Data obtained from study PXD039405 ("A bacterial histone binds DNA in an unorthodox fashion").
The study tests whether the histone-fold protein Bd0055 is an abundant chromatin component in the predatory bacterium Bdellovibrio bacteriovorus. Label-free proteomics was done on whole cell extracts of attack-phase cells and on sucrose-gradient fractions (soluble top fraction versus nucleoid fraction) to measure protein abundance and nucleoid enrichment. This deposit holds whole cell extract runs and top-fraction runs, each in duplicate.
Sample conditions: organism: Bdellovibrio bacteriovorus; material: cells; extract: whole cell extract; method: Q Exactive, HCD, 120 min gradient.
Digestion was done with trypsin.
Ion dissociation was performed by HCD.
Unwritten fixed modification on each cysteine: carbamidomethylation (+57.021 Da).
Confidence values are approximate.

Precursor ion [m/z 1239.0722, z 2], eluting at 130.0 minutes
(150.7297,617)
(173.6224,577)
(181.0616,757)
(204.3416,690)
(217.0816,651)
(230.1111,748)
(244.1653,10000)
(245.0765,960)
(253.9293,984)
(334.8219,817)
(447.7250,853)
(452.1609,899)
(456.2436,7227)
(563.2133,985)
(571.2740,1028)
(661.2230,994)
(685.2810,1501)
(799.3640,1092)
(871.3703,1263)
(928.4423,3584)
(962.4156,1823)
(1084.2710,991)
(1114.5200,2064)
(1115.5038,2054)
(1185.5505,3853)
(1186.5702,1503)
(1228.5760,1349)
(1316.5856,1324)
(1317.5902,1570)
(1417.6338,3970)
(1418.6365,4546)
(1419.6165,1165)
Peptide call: LVDEGNFDAVTMAWGGGSVDPDPK
How sure: 90%
Close rivals: none close
Mods: none | Elemental formula: C108H161N27O38S | Theoretical neutral mass: 2476.1217 Da | Bonds covered: 8 of 23 | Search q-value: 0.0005 | Stretches of unproven order: L1-V10, G15-V19, P21-D22, P23-K24
Peak annotations:
(150.7297,617) <n/a>
(173.6224,577) <n/a>
(181.0616,757) <n/a>
(204.3416,690) <n/a>
(217.0816,651) <internal DE-CO>
(230.1111,748) <n/a>
(244.1653,10000) <y2>
(245.0765,960) <internal DE>
(253.9293,984) <n/a>
(334.8219,817) <n/a>
(447.7250,853) <n/a>
(452.1609,899) <n/a>
(456.2436,7227) <y4>
(563.2133,985) <n/a>
(571.2740,1028) <y5>
(661.2230,994) <n/a>
(685.2810,1501) <n/a>
(799.3640,1092) <n/a>
(871.3703,1263) <n/a>
(928.4423,3584) <y10>
(962.4156,1823) <n/a>
(1084.2710,991) <n/a>
(1114.5200,2064) <y11>
(1115.5038,2054) <n/a>
(1185.5505,3853) <y12>
(1186.5702,1503) <n/a>
(1228.5760,1349) <n/a>
(1316.5856,1324) <y13>
(1317.5902,1570) <y13 13C>
(1417.6338,3970) <y14>
(1418.6365,4546) <y14 13C>
(1419.6165,1165) <n/a>